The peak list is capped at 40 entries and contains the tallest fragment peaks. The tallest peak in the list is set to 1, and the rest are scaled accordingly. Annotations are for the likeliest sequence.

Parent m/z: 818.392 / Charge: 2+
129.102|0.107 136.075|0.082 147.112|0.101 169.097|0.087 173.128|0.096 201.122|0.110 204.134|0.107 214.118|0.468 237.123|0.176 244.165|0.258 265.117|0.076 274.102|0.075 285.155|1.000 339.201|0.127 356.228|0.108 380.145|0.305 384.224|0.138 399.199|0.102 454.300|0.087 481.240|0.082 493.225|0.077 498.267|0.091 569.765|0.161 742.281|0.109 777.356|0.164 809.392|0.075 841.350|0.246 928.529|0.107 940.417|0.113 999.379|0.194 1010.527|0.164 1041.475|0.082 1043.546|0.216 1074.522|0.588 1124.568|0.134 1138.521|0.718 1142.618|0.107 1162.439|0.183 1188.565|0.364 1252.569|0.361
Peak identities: 742.281: y6, 841.350: y7 +V, 940.417: y8 +V, 1041.475: y9 +T, 1138.521: y10 +P, 569.765: y10++, 1252.569: y11 +N, 214.118: b2 +VN, 285.155: b3 +A, 384.224: b4 +V, 498.267: b5 +N, 777.356: y7-CH4SO, 1074.522: y10-CH4SO, 1188.565: y11-CH4SO, 481.240: b5-NH3, 1124.568: b11-H2O, 356.228: a4, 809.392: parent-H2O++, 173.128: internal TV-CO, 201.122: internal TV, 399.199: internal NAVN
Top hit: VNAVNPTVVM(ox)TDM(ox)GR
Reliability: very strong
Lower-ranked matches: none in contention
Molecular formula: C66H114N20O24S2
Calculated mass: 1634.7756 Da
Share of listed intensity explained: 67%
Protein match: von Willebrand factor A domain-containing protein 3A (Vwa3a, A0A2B4SKJ8)
Position in protein: 1513-1527
Protein's organism: Stylophora pistillata
Neutral mass: 1634.769 Da
Order not shown by the fragments: V1-N2, M10-R15

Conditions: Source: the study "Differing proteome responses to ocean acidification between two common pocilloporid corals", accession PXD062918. Taxon: Stylophora pistillata. Sample details: material: whole body tissue; treatment: seawater pCO2 ~940 ppm; time: 62 days; medium: seawater at 28 C; method: Q Exactive HF, label-free. The sample was digested using trypsin. Fragmentation = HCD.